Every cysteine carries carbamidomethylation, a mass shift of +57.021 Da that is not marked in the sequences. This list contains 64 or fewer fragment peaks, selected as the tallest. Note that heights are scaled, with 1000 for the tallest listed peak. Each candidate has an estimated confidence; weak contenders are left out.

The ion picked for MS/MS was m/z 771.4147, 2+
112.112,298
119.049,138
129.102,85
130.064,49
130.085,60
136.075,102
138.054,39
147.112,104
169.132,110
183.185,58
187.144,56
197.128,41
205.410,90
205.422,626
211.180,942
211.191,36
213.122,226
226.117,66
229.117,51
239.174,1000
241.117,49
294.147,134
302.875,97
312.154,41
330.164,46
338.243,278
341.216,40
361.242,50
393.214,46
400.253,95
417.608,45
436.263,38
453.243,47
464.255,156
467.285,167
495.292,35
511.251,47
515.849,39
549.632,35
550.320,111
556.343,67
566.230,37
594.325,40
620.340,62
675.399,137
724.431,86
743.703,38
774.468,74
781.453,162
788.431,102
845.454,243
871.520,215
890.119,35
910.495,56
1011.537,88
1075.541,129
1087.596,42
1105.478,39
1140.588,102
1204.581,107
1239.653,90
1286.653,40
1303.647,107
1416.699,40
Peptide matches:
#1 (+26)-VLVETEGPAGVAVM(ox)K 85%
Modifications: an acetaldehyde adduct on the N-terminus and oxidation on M14
Calculated mass: 1540.8171 Da
Error: -1.4 ppm
Intensity explained: 61%
Source protein: Enoyl-CoA delta isomerase 1, mitochondrial (Eci1, P42125)
Species: Mus musculus
Peak identities:
  147.112 y1
  294.147 y2
  393.214 y3
  464.255 y4
  620.340 y6
  788.431 y8
  845.454 y9
  1075.541 y11
  1204.581 y12
  1303.647 y13
  239.174 b2
  338.243 b3
  467.285 b4
  129.102 y1-H2O
  130.085 y1-NH3
  400.253 y4-CH4SO
  556.343 y6-CH4SO
  724.431 y8-CH4SO
  781.453 y9-CH4SO
  910.495 y10-CH4SO
  1011.537 y11-CH4SO
  1140.588 y12-CH4SO
  1239.653 y13-CH4SO
  550.320 b5-H2O
  211.180 a2
  226.117 GPA internal
  229.117 VE internal
  312.154 VET-H2O internal
  330.164 VET internal
  495.292 PAGVAV internal

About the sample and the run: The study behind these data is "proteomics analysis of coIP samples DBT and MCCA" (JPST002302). Derived from Mus musculus. Heart lysates in RIPA buffer immunoprecipitated with anti-DBT, anti-MCCA or IgG on protein G beads; tryptic peptides analysed label-free by nanoLC C18 on Q Exactive HF, positive ESI, data-dependent acquisition. Sample details: treatment: anti-DBT antibody pull-down. Protease used: trypsin. Fragmentation was carried out by HCD.